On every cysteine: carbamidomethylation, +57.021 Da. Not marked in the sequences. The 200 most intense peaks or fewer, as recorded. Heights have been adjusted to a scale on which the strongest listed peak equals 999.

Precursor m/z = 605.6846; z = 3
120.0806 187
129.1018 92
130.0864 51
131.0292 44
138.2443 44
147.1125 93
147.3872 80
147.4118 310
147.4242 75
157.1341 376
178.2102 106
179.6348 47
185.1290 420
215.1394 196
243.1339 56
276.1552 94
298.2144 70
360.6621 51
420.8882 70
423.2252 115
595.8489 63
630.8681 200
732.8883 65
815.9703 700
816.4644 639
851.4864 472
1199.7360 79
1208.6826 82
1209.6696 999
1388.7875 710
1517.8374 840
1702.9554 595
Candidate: LALEQATIRPVTVFEK (99%)
Mods: none | Theoretical neutral mass: 1814.0302 Da | Mass error: +1.0 ppm | Matched intensity: 58% | Backbone bonds with an ion: 8 of 15
Fragment annotation: 147.11 -> y(1) | 276.16 -> y(2) | 423.23 -> y(3) | 630.87 -> y(11) 2+ | 1388.79 -> y(12) | 1517.84 -> y(13) | 815.97 -> y(14) 2+ | 851.49 -> y(15) 2+ | 185.13 -> b(2) | 298.21 -> b(3) | 129.10 -> y(1)-H2O | 130.09 -> y(1)-NH3 | 157.13 -> a(2) | 215.14 -> TI internal | 243.13 -> LE internal | 120.08 -> imm. F

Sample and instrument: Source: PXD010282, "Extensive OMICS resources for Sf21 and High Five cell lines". Species in the dataset: Spodoptera frugiperda and Trichoplusia ni. Sample details: strain: High Five; material: cells; extract: tryptic peptides, high pH reversed-phase prefractionated; method: MaxQuant Andromeda peak list, HCD FTMS. Cleavage enzyme: trypsin. Where isotope peaks gave a fragment's charge, it was converted to its singly charged m/z.